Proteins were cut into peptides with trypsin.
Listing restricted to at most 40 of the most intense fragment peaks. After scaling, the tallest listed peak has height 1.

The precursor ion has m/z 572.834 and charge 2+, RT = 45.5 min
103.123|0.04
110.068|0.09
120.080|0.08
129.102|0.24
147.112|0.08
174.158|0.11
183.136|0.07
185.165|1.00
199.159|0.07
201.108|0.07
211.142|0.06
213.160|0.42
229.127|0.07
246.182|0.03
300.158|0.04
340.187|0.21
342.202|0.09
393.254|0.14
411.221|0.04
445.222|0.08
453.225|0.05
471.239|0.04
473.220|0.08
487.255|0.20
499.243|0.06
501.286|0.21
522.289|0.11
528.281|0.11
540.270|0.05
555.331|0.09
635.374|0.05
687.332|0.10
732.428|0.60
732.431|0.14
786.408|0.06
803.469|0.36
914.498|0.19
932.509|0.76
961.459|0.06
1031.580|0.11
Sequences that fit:
#1 LVEAPLEFVK: secure, 99%
PTMs: none | Calculated monoisotopic mass: 1143.6540 Da | Share of listed intensity explained: 75% | Precursor neutral mass: 1143.653 Da | Order not fixed by the main ion series: none
Interpreted peaks: imm(F) at 120.080 | y1-H2O at 129.102 | y1 at 147.112 | a2 at 185.165 | int. PL at 211.142 | b2 at 213.160 | y2 at 246.182 | int. VEA at 300.158 | int. PLE at 340.187 | b3 at 342.202 | y3 at 393.254 | int. EAPL at 411.221 | int. PLEF at 487.255 | y4 at 522.289 | y5 at 635.374 | y6 at 732.428 | y7 at 803.469 | y8-H2O at 914.498 | y8 at 932.509 | y9 at 1031.580